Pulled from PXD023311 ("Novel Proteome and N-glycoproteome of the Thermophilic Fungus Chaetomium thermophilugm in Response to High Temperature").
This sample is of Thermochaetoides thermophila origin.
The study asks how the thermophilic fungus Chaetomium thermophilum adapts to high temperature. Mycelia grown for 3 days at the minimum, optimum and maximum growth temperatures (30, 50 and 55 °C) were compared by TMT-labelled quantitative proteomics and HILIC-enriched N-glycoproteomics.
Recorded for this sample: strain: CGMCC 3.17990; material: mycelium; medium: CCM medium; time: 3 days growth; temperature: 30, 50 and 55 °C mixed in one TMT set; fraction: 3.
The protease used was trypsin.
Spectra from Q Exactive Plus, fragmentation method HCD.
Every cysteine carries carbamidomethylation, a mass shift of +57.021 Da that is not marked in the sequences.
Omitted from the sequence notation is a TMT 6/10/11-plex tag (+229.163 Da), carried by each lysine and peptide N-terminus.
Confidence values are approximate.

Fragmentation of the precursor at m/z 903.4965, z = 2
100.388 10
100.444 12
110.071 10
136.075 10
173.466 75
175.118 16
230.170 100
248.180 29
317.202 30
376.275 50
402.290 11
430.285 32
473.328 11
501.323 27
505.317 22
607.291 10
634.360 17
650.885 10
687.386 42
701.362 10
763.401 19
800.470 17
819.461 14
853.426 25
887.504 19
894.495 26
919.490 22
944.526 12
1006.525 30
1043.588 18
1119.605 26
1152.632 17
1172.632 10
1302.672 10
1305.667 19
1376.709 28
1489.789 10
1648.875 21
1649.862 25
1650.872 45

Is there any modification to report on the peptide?
None.

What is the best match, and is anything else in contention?
SIAGELSGVEEEK 99%

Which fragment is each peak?
230.17 tag ion, 376.28 y1, 687.39 b5, 430.29 b2, 317.20 b1, 1006.53 y7, 1376.71 y11, 501.32 b3, 894.50 precursor-18^2+, 1119.61 y8, 505.32 y2, 919.49 y6, 887.50 b7, 1305.67 y10, 763.40 y4, 1043.59 b9, 800.47 b6, 634.36 y3, 944.53 b8, 402.29 a2, 473.33 a3, 1172.63 b10, 1489.79 y12

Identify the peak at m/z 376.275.
m/z 376.275 is due to y1, that is, the last residue (K), charge 1+.

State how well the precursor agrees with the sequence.
The calculated m/z is 903.4985, so the error is -2.2 ppm.

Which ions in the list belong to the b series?
b1, b2, b3, b5, b6, b7, b8, b9 and b10.